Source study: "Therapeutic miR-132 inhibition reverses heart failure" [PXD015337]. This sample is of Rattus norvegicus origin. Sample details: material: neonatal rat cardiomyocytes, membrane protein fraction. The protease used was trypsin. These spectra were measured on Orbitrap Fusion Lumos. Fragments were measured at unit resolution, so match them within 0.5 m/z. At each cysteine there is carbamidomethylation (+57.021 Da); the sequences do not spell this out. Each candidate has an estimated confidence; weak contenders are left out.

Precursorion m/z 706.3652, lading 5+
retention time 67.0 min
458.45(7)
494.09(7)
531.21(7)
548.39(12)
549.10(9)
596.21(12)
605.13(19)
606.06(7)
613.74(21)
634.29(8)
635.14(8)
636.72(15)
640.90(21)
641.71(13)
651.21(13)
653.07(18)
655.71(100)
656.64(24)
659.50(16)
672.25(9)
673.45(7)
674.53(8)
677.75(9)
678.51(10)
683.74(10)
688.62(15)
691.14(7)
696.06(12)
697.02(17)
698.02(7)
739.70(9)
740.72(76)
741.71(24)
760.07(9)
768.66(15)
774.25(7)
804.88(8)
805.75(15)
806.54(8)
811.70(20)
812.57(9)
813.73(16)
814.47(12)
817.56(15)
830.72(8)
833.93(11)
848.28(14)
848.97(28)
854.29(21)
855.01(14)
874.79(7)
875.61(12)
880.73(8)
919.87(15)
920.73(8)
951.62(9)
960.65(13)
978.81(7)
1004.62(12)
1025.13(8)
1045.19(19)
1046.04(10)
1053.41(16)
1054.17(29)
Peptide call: FAHTNVESLVKEYDDNGEGITIFRPLHLANK - high, 90%
Modifications: none
Calculated monoisotopic mass: 3526.7845 Da
Share of listed intensity explained: 26%
Backbone bonds with an ion: 7 of 30
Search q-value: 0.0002
Order not fixed by the main ion series: F1-Y13, N16-G17, T21-K31
Peak assignments: 655.71 (y11^2+); 760.07 (b13^2+); 817.56 (b14^2+); 874.79 (b15^2+); 960.65 (b17^2+); 1025.13 (b18^2+); 1053.41 (b19^2+); 678.51 (b12^2+ or y6-NH3); 740.72 (b20^3+ or y13^2+)